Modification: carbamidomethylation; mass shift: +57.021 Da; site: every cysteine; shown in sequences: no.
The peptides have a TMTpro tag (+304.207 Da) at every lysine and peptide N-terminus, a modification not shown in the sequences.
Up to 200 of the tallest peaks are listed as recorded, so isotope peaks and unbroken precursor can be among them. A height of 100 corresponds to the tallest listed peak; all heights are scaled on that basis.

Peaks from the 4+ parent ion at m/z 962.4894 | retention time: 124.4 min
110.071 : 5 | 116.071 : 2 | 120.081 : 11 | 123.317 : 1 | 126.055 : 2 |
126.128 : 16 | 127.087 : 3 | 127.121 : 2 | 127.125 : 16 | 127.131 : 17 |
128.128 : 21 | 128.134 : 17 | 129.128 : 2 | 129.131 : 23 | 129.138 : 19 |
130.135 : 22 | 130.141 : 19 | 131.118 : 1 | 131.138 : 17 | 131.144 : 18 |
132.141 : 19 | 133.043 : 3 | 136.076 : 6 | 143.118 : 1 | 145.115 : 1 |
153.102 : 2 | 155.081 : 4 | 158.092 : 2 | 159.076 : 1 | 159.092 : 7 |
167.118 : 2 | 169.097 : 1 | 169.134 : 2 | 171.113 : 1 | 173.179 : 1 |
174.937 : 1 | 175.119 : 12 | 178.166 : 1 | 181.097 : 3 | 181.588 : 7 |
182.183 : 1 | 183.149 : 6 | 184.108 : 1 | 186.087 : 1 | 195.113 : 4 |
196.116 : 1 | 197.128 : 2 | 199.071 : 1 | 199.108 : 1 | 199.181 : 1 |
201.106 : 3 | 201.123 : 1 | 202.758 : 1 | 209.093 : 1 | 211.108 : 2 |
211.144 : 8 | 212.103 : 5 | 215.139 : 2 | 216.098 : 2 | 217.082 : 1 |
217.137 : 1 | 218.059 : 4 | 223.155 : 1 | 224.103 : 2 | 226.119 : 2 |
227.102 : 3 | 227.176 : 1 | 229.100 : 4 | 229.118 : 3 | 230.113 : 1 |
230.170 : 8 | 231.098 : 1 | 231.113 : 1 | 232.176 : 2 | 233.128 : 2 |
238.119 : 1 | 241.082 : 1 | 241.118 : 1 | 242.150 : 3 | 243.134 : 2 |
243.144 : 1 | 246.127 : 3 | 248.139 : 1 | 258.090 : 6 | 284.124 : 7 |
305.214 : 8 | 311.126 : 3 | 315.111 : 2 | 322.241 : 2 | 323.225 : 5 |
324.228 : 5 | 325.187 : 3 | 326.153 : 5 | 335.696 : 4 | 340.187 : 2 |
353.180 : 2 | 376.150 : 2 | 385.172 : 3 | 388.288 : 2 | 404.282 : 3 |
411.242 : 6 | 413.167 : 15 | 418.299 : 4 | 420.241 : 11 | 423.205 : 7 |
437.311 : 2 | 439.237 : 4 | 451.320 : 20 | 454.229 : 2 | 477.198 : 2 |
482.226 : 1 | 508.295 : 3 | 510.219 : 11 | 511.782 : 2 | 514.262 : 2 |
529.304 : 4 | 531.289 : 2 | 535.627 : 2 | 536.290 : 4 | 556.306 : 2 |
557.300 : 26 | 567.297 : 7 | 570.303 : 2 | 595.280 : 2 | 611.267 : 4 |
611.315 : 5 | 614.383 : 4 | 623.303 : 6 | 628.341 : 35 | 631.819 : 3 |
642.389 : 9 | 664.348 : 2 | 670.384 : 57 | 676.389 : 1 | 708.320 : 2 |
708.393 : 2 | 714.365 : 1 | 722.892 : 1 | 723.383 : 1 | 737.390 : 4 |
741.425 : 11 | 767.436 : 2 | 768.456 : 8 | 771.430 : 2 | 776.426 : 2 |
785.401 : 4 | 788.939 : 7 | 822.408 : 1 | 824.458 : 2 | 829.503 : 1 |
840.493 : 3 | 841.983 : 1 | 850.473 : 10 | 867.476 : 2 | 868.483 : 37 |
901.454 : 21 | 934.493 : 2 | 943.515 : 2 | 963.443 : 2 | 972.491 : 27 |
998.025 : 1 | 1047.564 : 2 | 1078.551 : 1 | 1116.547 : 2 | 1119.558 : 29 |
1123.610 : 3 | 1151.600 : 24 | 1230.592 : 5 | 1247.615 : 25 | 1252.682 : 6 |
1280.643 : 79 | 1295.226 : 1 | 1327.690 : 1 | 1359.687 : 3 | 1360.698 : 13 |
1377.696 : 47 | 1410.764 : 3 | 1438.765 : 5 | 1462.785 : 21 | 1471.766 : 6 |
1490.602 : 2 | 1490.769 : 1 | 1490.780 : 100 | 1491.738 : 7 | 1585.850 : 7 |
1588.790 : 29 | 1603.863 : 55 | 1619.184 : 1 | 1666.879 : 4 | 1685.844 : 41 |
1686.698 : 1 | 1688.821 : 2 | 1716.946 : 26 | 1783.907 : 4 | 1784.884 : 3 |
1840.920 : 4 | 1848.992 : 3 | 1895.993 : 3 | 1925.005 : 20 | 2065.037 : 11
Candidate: DHLPTPGEEPLILMCGPPPMIQFACLPNLER - 99%
Monoisotopic mass: 3845.9302 Da
Precursor mass error: -0.4 ppm
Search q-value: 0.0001
Protein match: NADH-cytochrome b5 reductase 3 (Cyb5r3, Q9DCN2)
Species: Mus musculus
Precursor neutral mass: 3845.928 Da
Stretches of unproven order: P6-G7, M14-G16, N28-E30
Ion assignments: 1490.78: b11; 1280.64: b9; 670.38: b3; 1603.86: b12; 1377.70: b10; 1685.84: y14; 868.48: b5; 628.34: y5; 1119.56: y9; 1588.79: y13; 972.49: y8; 1716.95: b13; 557.30: b2; 1247.62: y10; 1151.60: b8; 129.13: tag reporter; 130.14: tag reporter; 1462.79: a11; 901.45: y7; 128.13: tag reporter; 130.14: tag reporter; 132.14: tag reporter; 129.14: tag reporter; 131.14: tag reporter; 127.13: tag reporter; 131.14: tag reporter; 128.13: tag reporter; 127.13: tag reporter; 126.13: tag reporter; 413.17: internal PGEE; 1360.70: y11; 175.12: y1; 510.22: internal PGEEP; 420.24: b1; 741.43: y6; 120.08: F immonium; 2065.04: b16; 850.47: b5-H2O; 642.39: a3; 211.14: internal LP; 305.21: tag ion; 567.30: b8-H2O 2+; 284.12: internal PGE; 1491.74: y12; 1585.85: b12-H2O; 423.21: internal PPPM; 623.30: internal PGEEPL; 183.15: internal LP-CO; 1230.59: y10-NH3; 212.10: internal PN; 324.23: internal PLI; 326.15: internal PPM; 611.32: y5-NH3; 110.07: H immonium; 229.10: internal PM; 195.11: internal PP; 155.08: internal PG; 335.70: b3 2+; 529.30: a2; 439.24: internal PPMI; 218.06: internal CG; 611.27: internal PTPGEE; 536.29: internal PPPMI; 127.09: internal PG-CO; 1359.69: b10-H2O; 133.04: C(cam) immonium; 631.82: b9-H2O 2+; 840.49: a5; 325.19: internal LPN; 181.10: internal PT-H2O; 385.17: internal TPGE; 227.10: internal EP; 201.11: internal PM-CO; 1123.61: a8; 242.15: internal IQ; 243.13: internal LE; 353.18: internal PTPG; 531.29: y4; 767.44: b4; 511.78: b7 2+; 340.19: internal EPL; 454.23: internal PNLE; 437.31: internal PLIL; 127.12: tag reporter; 167.12: internal PP-CO; 664.35: internal PPPMIQ; 129.13: tag reporter; 514.26: y4-NH3; 315.11: internal CGP; 158.09: y1-NH3; 215.14: internal LE-CO; 482.23: internal PTPGE; 184.11: internal PN-CO; 227.18: internal LI; 714.37: internal PPMIQF; 199.11: internal PT; 199.18: internal LI-CO; 171.11: internal PT-CO; 196.12: internal PP iso1; 209.09: internal EP-H2O

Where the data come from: The sample was taken from Mus musculus. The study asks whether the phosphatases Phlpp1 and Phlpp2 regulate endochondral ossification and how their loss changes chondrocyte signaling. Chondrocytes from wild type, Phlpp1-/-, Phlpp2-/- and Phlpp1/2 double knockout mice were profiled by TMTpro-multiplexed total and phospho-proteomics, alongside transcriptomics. Conditions of this sample: material: chondrocytes; extract: total protein (unenriched); fraction: 07. Protease: trypsin. Instrument for these spectra: Orbitrap Fusion Lumos.